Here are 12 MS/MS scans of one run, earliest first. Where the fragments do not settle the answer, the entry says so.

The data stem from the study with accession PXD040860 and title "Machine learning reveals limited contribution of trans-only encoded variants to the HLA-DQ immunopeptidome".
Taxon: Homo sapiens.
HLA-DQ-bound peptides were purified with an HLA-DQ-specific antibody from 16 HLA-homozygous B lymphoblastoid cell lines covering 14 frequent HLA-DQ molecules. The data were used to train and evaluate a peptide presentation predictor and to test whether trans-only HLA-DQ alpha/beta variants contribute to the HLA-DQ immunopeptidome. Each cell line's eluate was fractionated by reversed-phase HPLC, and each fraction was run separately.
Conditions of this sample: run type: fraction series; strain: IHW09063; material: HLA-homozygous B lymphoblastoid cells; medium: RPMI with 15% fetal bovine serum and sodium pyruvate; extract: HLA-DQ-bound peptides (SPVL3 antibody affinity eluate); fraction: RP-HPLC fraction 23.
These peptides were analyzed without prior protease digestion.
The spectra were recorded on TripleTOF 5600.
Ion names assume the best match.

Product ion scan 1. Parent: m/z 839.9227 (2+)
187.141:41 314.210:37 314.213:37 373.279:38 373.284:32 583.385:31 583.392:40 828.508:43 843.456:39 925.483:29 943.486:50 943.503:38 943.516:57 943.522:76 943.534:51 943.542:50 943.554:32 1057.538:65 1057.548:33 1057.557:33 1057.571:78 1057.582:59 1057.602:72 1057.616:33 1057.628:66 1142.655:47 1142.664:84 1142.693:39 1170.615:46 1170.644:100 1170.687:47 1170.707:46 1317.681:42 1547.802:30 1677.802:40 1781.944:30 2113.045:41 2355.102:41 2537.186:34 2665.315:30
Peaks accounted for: b3 +TIV at 314.210, b5 +LR at 583.392, b9 at 943.522, b10 +N at 1057.557, b11 +L at 1170.644, b12 +M[+15.9949] at 1317.681, a2 at 187.141, a11 at 1142.655
Best match: TIVLRGSTDNLM[+15.9949]DDI (confidence 0.99)

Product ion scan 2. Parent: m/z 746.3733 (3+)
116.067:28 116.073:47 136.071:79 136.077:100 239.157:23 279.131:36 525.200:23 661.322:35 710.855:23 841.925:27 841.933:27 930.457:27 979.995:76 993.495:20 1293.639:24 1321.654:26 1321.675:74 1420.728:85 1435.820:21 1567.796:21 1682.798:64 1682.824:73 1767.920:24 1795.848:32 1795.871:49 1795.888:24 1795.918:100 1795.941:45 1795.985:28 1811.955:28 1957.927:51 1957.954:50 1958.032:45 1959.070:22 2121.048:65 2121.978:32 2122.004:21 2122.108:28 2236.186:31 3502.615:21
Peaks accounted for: y1 +P at 116.073, y2 +Y at 279.131, y14 at 1682.798, b10 at 993.495, b13 +EQA at 1321.654, b13^2 at 661.322, b14 +V at 1420.728, b14^2 at 710.855, b15 +F at 1567.796, b16 +D at 1682.824, b16^2 at 841.925, b17 +I at 1795.888, b18^2 +Y at 979.995, b19 +Y at 2122.004, a13 at 1293.639, a17 at 1767.920, immonium Y at 136.077
Best match: GPSGQKTIHSEQAVFDIYYP (confidence 0.90)

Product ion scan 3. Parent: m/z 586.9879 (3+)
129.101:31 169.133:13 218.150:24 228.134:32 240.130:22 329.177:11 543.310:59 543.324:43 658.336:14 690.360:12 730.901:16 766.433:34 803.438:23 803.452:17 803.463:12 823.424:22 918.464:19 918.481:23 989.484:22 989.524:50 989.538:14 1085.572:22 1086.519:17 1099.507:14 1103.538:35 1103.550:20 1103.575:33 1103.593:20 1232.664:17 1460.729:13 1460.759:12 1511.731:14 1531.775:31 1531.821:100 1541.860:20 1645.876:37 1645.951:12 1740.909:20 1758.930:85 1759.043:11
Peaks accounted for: y2 +KA at 218.150, y5 +PVE at 543.310, y6 +D at 658.336, y10 at 1085.572, y11 +F at 1232.664, y13 +DL at 1460.759, y13^2 at 730.901, y14 +A at 1531.821, y14^2 at 766.433, y15 +N at 1645.876, y15^2 at 823.424, b2 +LN at 228.134, y3-18 at 329.177, precursor at 1758.930
Best match: LNADLFRGTLDPVEKA (confidence 0.99)

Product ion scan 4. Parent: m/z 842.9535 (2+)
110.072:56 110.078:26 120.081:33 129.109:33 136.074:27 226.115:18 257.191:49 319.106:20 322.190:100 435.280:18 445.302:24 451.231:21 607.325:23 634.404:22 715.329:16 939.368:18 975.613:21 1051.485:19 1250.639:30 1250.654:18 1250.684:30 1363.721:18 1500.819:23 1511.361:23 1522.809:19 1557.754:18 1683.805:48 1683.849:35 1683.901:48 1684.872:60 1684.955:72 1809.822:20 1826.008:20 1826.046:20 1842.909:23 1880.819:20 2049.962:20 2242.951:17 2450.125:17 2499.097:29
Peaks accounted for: y9 at 1051.485, y11 +KA at 1250.639, y12 +L at 1363.721, y13 +H at 1500.819, b3 +ALH at 322.190, b4 +L at 435.280, b6 +KA at 634.404, b9 +LLD at 975.613, immonium H at 110.072, immonium F at 120.081
Best match: ALHLKALLDFEDKDG (confidence 0.90)

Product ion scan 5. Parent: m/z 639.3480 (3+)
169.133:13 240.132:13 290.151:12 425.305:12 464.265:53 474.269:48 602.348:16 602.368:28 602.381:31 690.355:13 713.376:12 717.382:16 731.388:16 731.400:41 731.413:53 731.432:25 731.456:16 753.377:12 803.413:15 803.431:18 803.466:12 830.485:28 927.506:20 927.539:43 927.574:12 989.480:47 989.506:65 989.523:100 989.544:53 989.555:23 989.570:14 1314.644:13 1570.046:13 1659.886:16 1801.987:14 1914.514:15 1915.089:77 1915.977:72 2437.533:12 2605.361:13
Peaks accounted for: y2 +RD at 290.151, y4 +AL at 474.269, y5 +K at 602.368, y6 +E at 731.400, y7 +V at 830.485, y8 +P at 927.539, y8^2 at 464.265, b9 at 989.506, b12 +PVE at 1314.644, y6-18 at 713.376
Best match: ADLFRGTLDPVEKALRD (confidence 0.90)

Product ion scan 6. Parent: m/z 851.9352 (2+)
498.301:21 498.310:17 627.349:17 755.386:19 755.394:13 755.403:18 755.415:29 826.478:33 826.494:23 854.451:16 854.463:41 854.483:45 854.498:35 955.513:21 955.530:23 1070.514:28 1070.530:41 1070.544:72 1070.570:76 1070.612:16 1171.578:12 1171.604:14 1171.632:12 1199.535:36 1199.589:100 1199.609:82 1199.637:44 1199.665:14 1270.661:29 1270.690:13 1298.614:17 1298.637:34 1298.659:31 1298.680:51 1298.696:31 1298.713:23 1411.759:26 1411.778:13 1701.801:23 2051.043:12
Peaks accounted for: b4 at 498.301, b5 +E at 627.349, b7 +AG at 755.403, b8 +V at 854.483, b9 +T at 955.513, b10 +D at 1070.544, b11 +E at 1199.589, b12 +V at 1298.659, b13 +L at 1411.759, b14-17^2 at 755.386, a8 at 826.478, a11 at 1171.604, a12 at 1270.661
Best match: IRLDEAGVTDEVLDSA (confidence 0.99)

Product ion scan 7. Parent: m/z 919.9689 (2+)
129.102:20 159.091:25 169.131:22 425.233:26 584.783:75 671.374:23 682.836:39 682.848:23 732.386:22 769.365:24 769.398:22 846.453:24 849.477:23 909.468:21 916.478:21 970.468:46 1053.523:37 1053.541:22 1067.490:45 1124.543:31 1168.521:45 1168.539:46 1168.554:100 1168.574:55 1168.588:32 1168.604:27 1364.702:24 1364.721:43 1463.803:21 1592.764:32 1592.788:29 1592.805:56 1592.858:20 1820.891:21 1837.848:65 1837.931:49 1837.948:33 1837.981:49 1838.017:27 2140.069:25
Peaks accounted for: y6 at 671.374, b6 at 769.398, b7 +F at 916.478, b8 +H at 1053.523, b9 +D at 1168.554, b9^2 at 584.783, b11 +PV at 1364.702, b11^2 at 682.836, b12^2 +V at 732.386, b13 +E at 1592.788, b14^2 +V at 846.453, immonium W at 159.091
Best match: TPWLRDFHDPVVEVE (confidence 0.99)

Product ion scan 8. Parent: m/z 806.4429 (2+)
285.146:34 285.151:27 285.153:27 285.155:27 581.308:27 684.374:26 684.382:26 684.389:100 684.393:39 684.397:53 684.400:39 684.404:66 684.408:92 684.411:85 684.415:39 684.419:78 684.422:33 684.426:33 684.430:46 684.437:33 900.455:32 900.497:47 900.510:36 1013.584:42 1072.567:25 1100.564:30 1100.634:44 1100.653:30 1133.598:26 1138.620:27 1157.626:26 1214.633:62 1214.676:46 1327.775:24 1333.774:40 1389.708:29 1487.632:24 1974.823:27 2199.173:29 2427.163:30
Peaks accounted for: y6 at 684.404, y8 +TD at 900.497, y9 +I at 1013.584, y10 +S at 1100.564, y11 +N at 1214.633, b3 +AVN at 285.155, b6-18 at 581.308
Best match: AVNLNSITDPVLREA (confidence 0.90)

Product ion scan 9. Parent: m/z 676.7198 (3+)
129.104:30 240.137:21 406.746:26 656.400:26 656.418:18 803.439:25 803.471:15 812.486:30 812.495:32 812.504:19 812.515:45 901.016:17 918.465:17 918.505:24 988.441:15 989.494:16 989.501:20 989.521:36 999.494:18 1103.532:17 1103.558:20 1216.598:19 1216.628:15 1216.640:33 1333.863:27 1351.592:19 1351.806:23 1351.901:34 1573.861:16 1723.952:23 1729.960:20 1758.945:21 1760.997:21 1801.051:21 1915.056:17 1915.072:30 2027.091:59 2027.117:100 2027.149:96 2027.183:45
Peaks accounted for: y7 at 812.495, y7^2 at 406.746, y15 at 1729.960, y16 +A at 1801.051, y16^2 at 901.016, y17 +N at 1915.056, b11 at 1216.628, b16-17 at 1723.952, b17-18^2 at 918.505
Best match: LNADLFRGTLDPVEKALR (confidence 0.60)

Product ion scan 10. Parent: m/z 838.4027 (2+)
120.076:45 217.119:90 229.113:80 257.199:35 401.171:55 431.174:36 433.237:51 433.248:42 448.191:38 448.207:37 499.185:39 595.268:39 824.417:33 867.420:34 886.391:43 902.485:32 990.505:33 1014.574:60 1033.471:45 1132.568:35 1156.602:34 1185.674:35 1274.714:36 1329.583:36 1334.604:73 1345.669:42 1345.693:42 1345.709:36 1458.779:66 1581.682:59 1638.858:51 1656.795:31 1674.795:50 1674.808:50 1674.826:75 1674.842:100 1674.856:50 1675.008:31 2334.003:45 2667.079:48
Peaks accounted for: y4 at 448.207, y9 at 1033.471, y10 +V at 1132.568, y12 +SD at 1334.604, y4-17 at 431.174, DDLG internal at 401.171
Best match: IDLSDVELDDLGKDE (confidence 0.90)

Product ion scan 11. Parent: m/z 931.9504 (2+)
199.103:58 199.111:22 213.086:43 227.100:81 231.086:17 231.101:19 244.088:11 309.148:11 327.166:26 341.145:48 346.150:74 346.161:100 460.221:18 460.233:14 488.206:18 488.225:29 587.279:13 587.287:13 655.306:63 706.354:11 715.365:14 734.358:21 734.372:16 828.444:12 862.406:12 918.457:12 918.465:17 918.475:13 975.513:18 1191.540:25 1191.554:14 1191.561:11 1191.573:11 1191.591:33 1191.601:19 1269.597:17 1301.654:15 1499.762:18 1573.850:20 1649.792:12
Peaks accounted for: y3 +PET at 346.161, b4 at 488.206, b6 +FV at 734.358, b7 +Q at 862.406, b8 +I at 975.513, b10 +TD at 1191.573, y2-18 at 231.101, y6-17 at 655.306, b13-18 at 1499.762, a4 at 460.221, a6 at 706.354, PTQ internal at 327.166, PDQ internal at 341.145, PDQFV internal at 587.287
Best match: FPDQFVQITDPTQPET (confidence 0.90)

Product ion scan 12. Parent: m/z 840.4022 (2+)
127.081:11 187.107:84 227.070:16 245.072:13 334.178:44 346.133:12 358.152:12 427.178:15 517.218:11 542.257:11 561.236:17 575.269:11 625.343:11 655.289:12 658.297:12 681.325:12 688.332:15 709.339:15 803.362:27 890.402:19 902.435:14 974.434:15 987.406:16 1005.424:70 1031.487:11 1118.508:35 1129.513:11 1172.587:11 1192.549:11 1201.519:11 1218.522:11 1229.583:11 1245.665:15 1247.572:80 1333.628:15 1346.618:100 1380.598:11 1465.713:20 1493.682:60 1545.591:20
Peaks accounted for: y2 +PA at 187.107, y3 +F at 334.178, b2 +ED at 245.072, b3 +T at 346.133, b6 +VKD at 688.332, b8 +CV at 890.402, b9 +D at 1005.424, b10 +I at 1118.508, b11 +E at 1247.572, b12 +V at 1346.618, b13 +F at 1493.682, y9-18 at 974.434, y13-18^2 at 709.339, b2-18 at 227.070, b4-18 at 427.178, b9-18 at 987.406, b11-18 at 1229.583, a13 at 1465.713
Best match: EDTVKDCVDIEVFPA (confidence 0.99)